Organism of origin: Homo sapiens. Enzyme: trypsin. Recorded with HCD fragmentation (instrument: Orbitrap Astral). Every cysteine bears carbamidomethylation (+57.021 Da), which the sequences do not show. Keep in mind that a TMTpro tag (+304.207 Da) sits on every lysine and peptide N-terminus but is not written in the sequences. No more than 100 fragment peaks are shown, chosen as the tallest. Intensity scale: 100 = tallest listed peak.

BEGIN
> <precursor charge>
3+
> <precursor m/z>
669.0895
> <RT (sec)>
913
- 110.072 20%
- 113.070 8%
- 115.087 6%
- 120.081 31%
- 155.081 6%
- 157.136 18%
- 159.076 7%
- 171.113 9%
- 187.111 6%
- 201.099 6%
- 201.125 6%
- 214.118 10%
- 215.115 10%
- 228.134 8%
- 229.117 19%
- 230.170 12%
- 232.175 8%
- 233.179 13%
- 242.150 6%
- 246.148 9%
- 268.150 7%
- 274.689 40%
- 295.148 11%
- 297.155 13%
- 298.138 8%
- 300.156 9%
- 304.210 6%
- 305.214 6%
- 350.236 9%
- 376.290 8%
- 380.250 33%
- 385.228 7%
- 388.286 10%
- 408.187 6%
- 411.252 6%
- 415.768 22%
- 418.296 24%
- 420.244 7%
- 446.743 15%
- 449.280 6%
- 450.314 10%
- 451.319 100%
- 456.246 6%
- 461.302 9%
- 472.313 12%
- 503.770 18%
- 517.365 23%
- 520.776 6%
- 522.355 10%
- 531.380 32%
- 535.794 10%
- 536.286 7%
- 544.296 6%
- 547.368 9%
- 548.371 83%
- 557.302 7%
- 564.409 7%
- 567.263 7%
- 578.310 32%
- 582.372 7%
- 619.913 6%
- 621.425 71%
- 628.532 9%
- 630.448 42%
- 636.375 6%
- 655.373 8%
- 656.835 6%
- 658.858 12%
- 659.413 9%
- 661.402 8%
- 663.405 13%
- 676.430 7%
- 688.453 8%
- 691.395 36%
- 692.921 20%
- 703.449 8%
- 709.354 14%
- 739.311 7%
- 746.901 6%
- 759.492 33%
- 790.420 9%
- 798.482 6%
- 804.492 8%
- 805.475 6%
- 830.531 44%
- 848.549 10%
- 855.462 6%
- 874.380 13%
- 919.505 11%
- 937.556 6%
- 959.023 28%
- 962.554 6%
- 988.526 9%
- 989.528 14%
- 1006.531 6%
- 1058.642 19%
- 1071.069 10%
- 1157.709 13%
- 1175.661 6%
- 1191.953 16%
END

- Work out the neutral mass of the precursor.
  2004.247 Da. Working: subtract the proton mass 1.00728 from the m/z, then multiply by 3.

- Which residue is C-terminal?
  K, that is, lysine.

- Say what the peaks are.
  300.156 (VEA internal), 305.214 (whole tag), 418.296 (b(1)), 451.319 (y(1)), 531.380 (b(2)), 564.409 (y(2)), 621.425 (y(3)), 630.448 (b(3)), 663.405 (parent-NH3 3+), 759.492 (b(4)), 830.531 (b(5)), 848.549 (y(5)), 1058.642 (b(7)), 1157.709 (b(8))

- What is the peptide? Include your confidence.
  LLVEALDVNIGIK
Probability: 0.99
Other possibilities: none